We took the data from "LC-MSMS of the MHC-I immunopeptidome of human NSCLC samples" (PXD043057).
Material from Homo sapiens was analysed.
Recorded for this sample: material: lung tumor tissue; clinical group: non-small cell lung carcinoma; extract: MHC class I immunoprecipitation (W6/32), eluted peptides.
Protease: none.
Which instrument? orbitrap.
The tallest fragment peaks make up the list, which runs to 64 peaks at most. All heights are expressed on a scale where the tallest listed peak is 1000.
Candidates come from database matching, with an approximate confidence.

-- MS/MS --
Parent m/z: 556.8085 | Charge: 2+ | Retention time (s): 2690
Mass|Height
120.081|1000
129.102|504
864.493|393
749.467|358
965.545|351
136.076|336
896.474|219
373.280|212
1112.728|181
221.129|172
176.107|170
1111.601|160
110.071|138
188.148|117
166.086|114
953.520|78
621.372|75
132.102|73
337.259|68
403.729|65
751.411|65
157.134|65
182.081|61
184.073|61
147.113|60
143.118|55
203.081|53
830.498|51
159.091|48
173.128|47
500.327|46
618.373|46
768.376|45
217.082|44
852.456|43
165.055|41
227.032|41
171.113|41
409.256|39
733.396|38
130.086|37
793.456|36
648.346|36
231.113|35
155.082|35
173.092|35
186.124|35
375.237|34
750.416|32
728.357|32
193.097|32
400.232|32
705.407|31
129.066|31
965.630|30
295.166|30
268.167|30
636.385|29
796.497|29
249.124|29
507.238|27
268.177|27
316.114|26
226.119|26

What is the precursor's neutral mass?
Mass (neutral) 1111.602 Da, computed as (m/z − 1.00728) × 2.

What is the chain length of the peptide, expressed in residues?
It contains 9 residues.

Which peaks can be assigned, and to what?
120.081 = imm(F) | 132.102 = y1+ | 136.076 = imm(Y) | 143.118 = IG-CO internal | 171.113 = IG internal | 217.082 = TD internal | 221.129 = a2+ | 231.113 = b2-H2O+ | 249.124 = b2+ | 295.166 = y2+ | 375.237 = y6++ | 400.232 = DKR internal | 621.372 = y5+ | 648.346 = b5+ | 749.467 = y6+ | 864.493 = y7+ | 965.545 = y8+

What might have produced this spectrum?
- FTDKRIGYL (0.99)